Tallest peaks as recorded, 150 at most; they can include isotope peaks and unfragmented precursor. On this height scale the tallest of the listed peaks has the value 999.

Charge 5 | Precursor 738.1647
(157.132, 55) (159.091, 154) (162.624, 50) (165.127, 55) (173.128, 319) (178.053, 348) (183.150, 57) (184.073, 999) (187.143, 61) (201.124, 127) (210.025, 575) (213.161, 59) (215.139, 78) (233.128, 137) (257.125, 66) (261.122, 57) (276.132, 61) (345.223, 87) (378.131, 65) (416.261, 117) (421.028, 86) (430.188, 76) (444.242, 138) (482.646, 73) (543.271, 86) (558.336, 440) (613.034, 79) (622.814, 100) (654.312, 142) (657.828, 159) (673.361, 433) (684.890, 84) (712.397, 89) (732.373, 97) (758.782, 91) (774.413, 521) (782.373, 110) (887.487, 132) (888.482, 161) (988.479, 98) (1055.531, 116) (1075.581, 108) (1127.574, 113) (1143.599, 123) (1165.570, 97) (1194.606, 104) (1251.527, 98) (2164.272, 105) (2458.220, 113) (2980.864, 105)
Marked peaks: y3 +AVR = 345.223; y4 +A = 416.261; y6 +AA = 558.336; y7 +D = 673.361; y8 +T = 774.413; y9 +L = 887.487; y9^2+ = 444.242; y12 +GAQ = 1143.599; b2 +SL = 201.124; b4 +DN = 430.188; b5 +L = 543.271; b6-NH3 = 654.312; b7-NH3 = 782.373; a2 = 173.128; GAQ internal = 257.125; AFG internal = 276.132
Best candidate: SLDNLQQYAQTTSQSLAPYSEAFGAQLTDAAAAVR (confidence 90%)
Modifications: none
Molecular formula: C159H248N44O57
Calculated mass: 3685.7860 Da
Error: +0.3 ppm
Bond coverage: 10 of 34
Measured neutral mass: 3685.787 Da
Residues the ladder does not order: S1-L2, D3-N4, Q6-F23, G24-Q26, A33-R35

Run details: The sample was taken from Salmo salar. The sample: material: blood plasma. The protease here was trypsin. Measurements were performed with Q Exactive as the instrument.